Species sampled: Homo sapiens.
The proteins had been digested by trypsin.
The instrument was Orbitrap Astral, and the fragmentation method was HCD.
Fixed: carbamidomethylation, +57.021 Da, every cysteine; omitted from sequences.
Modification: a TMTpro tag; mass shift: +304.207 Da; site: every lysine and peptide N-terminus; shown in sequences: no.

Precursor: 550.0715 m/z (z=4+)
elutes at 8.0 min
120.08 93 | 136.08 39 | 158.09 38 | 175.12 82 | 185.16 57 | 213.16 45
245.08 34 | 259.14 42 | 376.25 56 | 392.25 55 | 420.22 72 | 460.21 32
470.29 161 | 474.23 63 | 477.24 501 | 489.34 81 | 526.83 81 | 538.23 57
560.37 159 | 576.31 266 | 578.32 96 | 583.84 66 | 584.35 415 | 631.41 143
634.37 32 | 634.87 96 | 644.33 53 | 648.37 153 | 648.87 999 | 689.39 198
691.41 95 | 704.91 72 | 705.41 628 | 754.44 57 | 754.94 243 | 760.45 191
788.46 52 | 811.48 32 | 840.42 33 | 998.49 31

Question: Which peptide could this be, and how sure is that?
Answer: KSDIDEIVLVGGSTR - very high

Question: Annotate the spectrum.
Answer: b6(2+) = 648.87 | b7(2+) = 705.41 | y5 = 477.24 | b5(2+) = 584.35 | y6 = 576.31 | b8(2+) = 754.94 | y7 = 689.39 | b3(2+) = 470.29 | y1 = 175.12 | b4(2+) = 526.83 | y4 = 420.22 | internal IV-CO = 185.16 | y8 = 788.46 | internal IV = 213.16 | y2-NH3 = 259.14 | y1-NH3 = 158.09 | internal DE = 245.08 | b9(2+) = 811.48 | y5-NH3 = 460.21